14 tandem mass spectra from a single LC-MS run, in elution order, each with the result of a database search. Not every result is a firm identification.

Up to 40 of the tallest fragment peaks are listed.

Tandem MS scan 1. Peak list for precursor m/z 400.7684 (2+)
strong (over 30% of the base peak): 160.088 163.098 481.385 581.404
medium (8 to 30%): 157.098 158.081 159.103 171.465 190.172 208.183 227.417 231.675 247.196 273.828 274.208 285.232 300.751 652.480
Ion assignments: no ion series assigned
Likeliest peptide: no peptide assigned

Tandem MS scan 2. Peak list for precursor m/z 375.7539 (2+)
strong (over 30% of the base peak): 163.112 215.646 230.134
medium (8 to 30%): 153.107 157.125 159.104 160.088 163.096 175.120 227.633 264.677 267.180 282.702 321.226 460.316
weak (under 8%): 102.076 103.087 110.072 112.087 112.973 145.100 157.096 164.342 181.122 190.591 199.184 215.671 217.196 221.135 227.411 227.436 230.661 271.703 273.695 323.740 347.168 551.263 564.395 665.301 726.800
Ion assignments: no ion series assigned
Likeliest peptide: unidentified

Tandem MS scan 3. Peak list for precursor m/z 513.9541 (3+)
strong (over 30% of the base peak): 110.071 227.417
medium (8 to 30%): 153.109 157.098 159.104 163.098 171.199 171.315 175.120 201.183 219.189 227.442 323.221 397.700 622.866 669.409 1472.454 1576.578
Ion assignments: no ion series assigned
Likeliest peptide: no reliable match

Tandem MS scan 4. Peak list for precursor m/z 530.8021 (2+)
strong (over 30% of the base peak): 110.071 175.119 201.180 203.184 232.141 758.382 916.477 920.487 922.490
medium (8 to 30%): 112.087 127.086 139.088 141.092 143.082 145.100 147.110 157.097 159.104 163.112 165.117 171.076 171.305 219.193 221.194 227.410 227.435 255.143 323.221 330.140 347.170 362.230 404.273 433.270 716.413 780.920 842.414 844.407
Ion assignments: no ion series assigned
Likeliest peptide: no peptide assigned

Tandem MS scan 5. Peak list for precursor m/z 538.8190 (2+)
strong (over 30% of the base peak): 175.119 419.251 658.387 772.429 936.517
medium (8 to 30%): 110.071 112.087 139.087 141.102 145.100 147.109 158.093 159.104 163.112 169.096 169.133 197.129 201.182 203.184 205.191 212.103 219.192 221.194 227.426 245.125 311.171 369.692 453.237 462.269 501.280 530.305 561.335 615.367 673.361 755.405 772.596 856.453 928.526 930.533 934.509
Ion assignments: 175.119 y(1)+, 462.269 y(4)+, 561.335 y(5)+, 658.387 y(6)+, 419.251 b(1)+, 615.367 b(3)+, 158.093 y(1)-NH3+, 245.125 y(2)-NH3+, 530.305 precursor-NH3++, 112.087 R-NH3 immonium
Likeliest peptide: [iTRAQ8plex]-NPVVTSR
Probability: 0.65

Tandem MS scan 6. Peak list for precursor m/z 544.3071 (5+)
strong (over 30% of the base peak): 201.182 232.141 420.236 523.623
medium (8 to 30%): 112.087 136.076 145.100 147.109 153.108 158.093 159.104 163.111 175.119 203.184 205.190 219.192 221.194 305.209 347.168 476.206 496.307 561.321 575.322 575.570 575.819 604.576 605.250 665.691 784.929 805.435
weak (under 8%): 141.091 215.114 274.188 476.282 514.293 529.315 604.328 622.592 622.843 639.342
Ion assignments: no ion series assigned
Likeliest peptide: unknown

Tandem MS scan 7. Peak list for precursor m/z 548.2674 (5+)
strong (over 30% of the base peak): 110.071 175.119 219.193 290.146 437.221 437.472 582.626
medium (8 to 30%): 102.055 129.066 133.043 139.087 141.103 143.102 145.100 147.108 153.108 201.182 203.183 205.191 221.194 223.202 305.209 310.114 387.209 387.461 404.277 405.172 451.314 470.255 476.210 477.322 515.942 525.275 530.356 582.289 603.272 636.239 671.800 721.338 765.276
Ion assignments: no ion series assigned
Likeliest peptide: no peptide assigned

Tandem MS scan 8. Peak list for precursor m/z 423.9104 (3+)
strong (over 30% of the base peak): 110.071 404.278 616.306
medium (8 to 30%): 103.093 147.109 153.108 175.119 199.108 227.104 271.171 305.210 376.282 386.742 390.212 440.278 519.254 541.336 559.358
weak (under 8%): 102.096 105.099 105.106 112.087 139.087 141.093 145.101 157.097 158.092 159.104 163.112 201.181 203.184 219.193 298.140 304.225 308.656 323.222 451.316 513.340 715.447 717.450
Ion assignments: 175.119 y(1)+, 390.212 y(4)+, 519.254 y(5)+, 616.306 y(6)+, 308.656 y(6)++, 404.278 b(1)+, 541.336 b(2)+, 271.171 b(2)++, 158.092 y(1)-NH3+, 376.282 a(1)+, 513.340 a(2)+, 199.108 int(PE-CO), 227.104 int(PE), 298.140 int(PEA), 110.071 H immonium, 112.087 R-NH3 immonium
Likeliest peptide: [iTRAQ8plex]-VHIPEASGR
Probability: 0.85
PTMs: an iTRAQ 8-plex tag on the N-terminus
Calculated monoisotopic mass: 1268.7144 Da
Mass error: -3.9 ppm
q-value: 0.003

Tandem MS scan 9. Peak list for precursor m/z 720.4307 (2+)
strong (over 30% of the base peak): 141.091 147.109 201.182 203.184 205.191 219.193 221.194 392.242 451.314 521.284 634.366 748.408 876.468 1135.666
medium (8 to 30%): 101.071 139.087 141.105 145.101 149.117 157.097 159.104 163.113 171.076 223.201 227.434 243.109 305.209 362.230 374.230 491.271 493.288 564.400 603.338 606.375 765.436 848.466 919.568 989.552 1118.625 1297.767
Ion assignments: 451.314 y(1)+, 564.400 y(2)+, 392.242 b(1)+, 521.284 b(2)+, 634.366 b(3)+, 748.408 b(4)+, 876.468 b(5)+, 989.552 b(6)+, 493.288 a(2)+, 606.375 a(3)+, 101.071 Q immonium, 305.209 tag ion
Likeliest peptide: [iTRAQ8plex]-SELNQIK[iTRAQ8plex]
Probability: 0.90
PTMs: an iTRAQ 8-plex tag on the N-terminus and an iTRAQ 8-plex tag on K7
Calculated monoisotopic mass: 1438.8605 Da
Mass error: -9.5 ppm
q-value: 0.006

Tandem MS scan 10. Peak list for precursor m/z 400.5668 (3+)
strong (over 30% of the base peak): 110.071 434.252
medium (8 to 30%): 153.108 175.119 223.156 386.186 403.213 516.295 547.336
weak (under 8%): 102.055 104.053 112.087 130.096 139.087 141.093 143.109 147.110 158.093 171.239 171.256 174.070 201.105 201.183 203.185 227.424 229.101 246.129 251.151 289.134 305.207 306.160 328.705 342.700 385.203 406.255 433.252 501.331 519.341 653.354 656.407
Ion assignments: 175.119 y(1)+, 306.160 y(2)+, 403.213 y(3)+, 516.295 y(4)+, 653.354 y(5)+, 434.252 b(1)+, 547.336 b(2)+, 342.700 b(3)++, 158.093 y(1)-NH3+, 289.134 y(2)-NH3+, 385.203 y(3)-H2O+, 386.186 y(3)-NH3+, 406.255 a(1)+, 519.341 a(2)+, 656.407 a(3)+, 201.105 int(PM-CO), 223.156 int(LH-CO), 229.101 int(PM), 251.151 int(LH), 102.055 E immonium, 104.053 M immonium, 110.071 H immonium, 112.087 R-NH3 immonium
Likeliest peptide: [iTRAQ8plex]-ELHLPMR
Probability: 0.95
PTMs: an iTRAQ 8-plex tag on the N-terminus
Calculated monoisotopic mass: 1198.6799 Da
Mass error: -1.1 ppm
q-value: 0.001

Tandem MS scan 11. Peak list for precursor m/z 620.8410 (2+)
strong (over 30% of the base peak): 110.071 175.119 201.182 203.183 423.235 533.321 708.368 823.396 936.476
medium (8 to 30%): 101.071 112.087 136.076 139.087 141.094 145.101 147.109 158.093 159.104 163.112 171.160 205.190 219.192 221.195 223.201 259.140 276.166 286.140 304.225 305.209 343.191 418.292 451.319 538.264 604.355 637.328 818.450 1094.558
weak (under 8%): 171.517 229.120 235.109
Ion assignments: 175.119 y(1)+, 276.166 y(2)+, 423.235 y(3)+, 538.264 y(4)+, 637.328 y(5)+, 708.368 y(6)+, 823.396 y(7)+, 418.292 b(1)+, 533.321 b(2)+, 604.355 b(3)+, 818.450 b(5)+, 158.093 y(1)-NH3+, 259.140 y(2)-NH3+, 286.140 int(DAV), 112.087 R-NH3 immonium
Likeliest peptide: [iTRAQ8plex]-LDAVDFTR
Probability: 0.98
PTMs: an iTRAQ 8-plex tag on the N-terminus
Calculated monoisotopic mass: 1239.6766 Da
Mass error: -7.4 ppm
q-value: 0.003

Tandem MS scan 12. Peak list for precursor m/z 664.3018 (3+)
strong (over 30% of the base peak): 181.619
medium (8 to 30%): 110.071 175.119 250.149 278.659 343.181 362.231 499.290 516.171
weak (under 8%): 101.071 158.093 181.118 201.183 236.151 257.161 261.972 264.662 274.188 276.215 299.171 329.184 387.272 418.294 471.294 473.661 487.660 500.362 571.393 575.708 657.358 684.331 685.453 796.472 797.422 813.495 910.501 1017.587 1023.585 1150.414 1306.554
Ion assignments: no ion series assigned
Likeliest peptide: unknown

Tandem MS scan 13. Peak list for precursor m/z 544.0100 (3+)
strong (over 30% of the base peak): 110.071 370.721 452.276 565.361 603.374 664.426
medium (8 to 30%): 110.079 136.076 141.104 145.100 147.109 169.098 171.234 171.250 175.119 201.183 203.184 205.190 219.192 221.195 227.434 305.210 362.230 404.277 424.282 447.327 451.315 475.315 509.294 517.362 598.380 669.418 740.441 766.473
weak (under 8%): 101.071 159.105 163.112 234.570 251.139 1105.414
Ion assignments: 451.315 y(1)+, 598.380 y(2)+, 669.418 y(3)+, 766.473 y(4)+, 452.276 b(1)+, 565.361 b(2)+, 664.426 b(3)+, 424.282 a(1)+, 305.210 tag ion
Likeliest peptide: [iTRAQ8plex]-FIVVTPAFK[iTRAQ8plex]
Probability: 0.98
PTMs: an iTRAQ 8-plex tag on the N-terminus and an iTRAQ 8-plex tag on K9
Calculated monoisotopic mass: 1629.0115 Da
Mass error: -2.1 ppm
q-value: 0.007

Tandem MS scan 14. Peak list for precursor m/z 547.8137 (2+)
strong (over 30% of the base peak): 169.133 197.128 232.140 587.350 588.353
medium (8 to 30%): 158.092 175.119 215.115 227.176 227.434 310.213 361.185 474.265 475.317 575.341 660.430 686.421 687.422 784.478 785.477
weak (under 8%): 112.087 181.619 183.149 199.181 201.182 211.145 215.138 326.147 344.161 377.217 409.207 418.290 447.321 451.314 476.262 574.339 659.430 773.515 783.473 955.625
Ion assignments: no ion series assigned
Likeliest peptide: unidentified

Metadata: The sample under study is from Capra hircus. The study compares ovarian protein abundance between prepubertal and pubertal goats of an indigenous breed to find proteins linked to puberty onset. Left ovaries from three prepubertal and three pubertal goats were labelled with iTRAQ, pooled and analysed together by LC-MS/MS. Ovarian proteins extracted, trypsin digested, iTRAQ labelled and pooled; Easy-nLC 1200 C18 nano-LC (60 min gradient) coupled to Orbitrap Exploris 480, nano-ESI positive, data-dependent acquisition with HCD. Sample conditions: strain: Anhui white goat; material: ovary; itraq mix: prepubertal and pubertal ovaries. Enzyme: trypsin.